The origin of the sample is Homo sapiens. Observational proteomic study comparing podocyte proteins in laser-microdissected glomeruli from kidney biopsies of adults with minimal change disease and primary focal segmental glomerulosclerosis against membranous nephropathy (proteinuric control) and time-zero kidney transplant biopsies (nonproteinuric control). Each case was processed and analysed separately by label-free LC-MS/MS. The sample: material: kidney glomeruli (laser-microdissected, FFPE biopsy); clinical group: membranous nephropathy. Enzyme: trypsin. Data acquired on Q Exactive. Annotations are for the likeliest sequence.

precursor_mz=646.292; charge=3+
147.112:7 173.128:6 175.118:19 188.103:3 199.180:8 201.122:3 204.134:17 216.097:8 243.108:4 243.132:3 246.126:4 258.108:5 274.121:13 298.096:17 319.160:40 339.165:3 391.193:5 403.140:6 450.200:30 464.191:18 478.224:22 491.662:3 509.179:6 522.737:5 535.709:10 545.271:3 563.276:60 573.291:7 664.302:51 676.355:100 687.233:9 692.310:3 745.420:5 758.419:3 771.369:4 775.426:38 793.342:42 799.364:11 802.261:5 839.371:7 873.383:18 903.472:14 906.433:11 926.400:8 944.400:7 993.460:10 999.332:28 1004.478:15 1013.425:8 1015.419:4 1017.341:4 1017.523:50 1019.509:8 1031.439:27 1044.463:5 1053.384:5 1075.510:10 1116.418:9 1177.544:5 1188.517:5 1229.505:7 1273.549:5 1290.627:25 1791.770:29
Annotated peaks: y1 at 175.118; y3 at 391.193; y4 at 478.224; y5 at 664.302; y6 at 793.342; y7 at 906.433; y8 at 993.460; b8 at 873.383; b9 at 944.400; b10 at 1031.439; b12 at 1273.549; b9-H2O at 926.400; b9-NH3^2 at 464.191; b10-H2O at 1013.425
Peptide: AEQRDGSEASLEWSSER (high)
PTMs: none | Chemical formula: C78H121N25O33 | Calculated monoisotopic mass: 1935.8559 Da | Protein's organism: Homo sapiens | Order taken from the database: A1-E8, S15-E16